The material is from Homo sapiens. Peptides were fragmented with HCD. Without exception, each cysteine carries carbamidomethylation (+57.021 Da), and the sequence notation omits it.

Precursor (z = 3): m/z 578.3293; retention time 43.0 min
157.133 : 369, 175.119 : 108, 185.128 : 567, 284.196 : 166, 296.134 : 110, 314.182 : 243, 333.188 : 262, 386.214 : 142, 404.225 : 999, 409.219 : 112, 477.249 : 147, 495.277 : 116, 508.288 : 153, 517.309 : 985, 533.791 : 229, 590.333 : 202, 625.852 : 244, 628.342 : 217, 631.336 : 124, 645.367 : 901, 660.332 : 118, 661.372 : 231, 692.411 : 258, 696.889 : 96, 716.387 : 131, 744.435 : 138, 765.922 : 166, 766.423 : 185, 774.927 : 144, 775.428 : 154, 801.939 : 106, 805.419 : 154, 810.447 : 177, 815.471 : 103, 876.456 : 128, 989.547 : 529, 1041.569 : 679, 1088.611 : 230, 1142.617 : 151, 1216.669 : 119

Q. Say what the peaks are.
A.
- 157.133: a2
- 175.119: y1
- 185.128: b2
- 284.196: b3
- 296.134: int GHT
- 314.182: y6-18^2
- 333.188: y3
- 386.214: y4-18
- 404.225: y4
- 409.219: int LGHT
- 495.277: b10^2
- 517.309: y5
- 628.342: y6-17
- 631.336: y12-18^2
- 645.367: y6
- 660.332: y13-17^2
- 692.411: b7
- 716.387: y14-18^2
- 744.435: y7
- 765.922: y15-18^2
- 766.423: y15-18^2 13C
- 774.927: y15^2
- 775.428: y15^2 13C
- 801.939: y16-17^2
- 810.447: y16^2
- 815.471: y8
- 989.547: b10
- 1041.569: y10
- 1088.611: b11
- 1142.617: y11
- 1216.669: b12

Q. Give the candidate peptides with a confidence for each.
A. IAVLGHTPEAVQIATGR
Confidence: 99%

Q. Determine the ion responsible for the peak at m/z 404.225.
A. m/z 404.225 is labelled y4, which refers to the last 4 residues (ATGR), charge 1+.

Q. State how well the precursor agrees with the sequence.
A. Error in ppm: +1.7 (calculated m/z 578.3283).

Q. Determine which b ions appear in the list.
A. b2, b3, b7, b10, b11 and b12.